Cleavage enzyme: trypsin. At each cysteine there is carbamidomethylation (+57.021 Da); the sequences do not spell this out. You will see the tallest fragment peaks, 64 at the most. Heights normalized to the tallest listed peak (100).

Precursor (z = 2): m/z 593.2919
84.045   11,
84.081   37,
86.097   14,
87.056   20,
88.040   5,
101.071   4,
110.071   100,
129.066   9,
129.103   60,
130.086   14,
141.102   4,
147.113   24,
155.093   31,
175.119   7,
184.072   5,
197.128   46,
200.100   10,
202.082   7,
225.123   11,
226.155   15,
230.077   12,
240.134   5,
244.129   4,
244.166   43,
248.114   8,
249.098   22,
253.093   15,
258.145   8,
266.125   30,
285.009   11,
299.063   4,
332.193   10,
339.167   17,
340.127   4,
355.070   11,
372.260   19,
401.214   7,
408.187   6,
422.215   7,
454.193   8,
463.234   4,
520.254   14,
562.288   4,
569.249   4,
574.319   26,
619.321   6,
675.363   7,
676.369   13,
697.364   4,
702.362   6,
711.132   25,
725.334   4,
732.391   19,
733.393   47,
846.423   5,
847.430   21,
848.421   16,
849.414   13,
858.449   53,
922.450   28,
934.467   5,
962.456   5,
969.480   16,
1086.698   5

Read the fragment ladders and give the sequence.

The 2+ precursor ion, m/z 593.2919, has neutral mass 1184.569 Da.

For the y series, read from the C-terminus and start from water plus a proton (19.018):
y1 147.113: +128.095 = K
y2 244.166: +97.053 = P
y3 372.260: +128.094 = K
y5 574.319: +202.059 = a gap that could be A + M, or D + S
y6 675.363: +101.044 = T
y7 732.391: +57.028 = G
Remainder from the last y ion to MH+: 453.19 = a stretch that the mass alone does not identify

b series (read from the N-terminus; start 1.007, a proton):
b? 225.123: +224.116 = a stretch that the mass alone does not identify
b? 339.167: +114.044 = N
b? 454.193: +115.026 = D

That gives (224.116 Da)NDGT(202.059 Da)KPK; these steps do not settle the rest.

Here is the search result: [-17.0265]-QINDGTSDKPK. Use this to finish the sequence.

[-17.0265]-QI weighs 224.116, for the gap of 224.116.
SD weighs 202.059, for the gap of 202.059.
Peptide mass: 1184.567 Da (calculated).

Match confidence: confident, 99%
Ion assignments: 129.103 y1-H2O | 197.128 a2 | 244.166 y2 | 84.081 K-NH3 immonium | 574.319 y5 | 147.113 y1 | 87.056 N immonium | 372.260 y3 | 732.391 y7 | 339.167 b3 | 226.155 y2-H2O | 86.097 L/I immonium | 130.086 y1-NH3 | 225.123 b2 | 84.045 a1 | 454.193 b4 | 675.363 y6 | 88.040 D immonium | 101.071 Q immonium